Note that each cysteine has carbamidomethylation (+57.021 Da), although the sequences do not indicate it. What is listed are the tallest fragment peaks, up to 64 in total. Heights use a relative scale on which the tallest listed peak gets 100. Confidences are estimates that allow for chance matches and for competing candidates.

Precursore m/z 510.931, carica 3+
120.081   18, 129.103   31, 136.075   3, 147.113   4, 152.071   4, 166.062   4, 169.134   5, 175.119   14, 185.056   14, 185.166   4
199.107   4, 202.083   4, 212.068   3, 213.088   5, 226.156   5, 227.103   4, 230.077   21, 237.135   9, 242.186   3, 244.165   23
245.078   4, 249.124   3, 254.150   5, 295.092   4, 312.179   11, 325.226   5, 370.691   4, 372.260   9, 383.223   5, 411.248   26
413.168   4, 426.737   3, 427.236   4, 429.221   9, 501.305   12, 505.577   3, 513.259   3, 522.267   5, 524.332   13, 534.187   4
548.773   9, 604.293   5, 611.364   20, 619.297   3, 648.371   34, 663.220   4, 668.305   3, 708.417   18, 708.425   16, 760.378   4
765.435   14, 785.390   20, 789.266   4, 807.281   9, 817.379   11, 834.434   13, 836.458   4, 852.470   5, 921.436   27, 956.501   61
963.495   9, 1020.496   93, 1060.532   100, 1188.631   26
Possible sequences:
1) DNLKPEGEFEKPK: 0.99
Mods: none; Calculated mass: 1529.7726 Da; Measured neutral mass: 1529.771 Da; Order not shown by the fragments: D1-N2, P5-E6, G7-E8
Interpreted peaks:
1060.53  y(9)
648.37  y(5)
129.10  y(1)-H2O
1188.63  y(10)
244.17  y(2)
230.08  b(2)
120.08  Imm-F
834.43  y(7)
501.31  y(4)
372.26  y(3)
226.16  y(2)-H2O
202.08  a(2)
413.17  int. PEGE
147.11  y(1)
760.38  y(6)-NH3
212.07  b(2)-H2O

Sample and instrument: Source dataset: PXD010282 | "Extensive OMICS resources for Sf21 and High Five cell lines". Species in the dataset: Spodoptera frugiperda and Trichoplusia ni. Experimental condition: strain: High Five; material: cells; extract: tryptic peptides, high pH reversed-phase prefractionated; method: MaxQuant Andromeda peak list, HCD FTMS. Digest: trypsin. Multiply charged fragments may be listed at their singly charged m/z, since the data were charge-deconvoluted.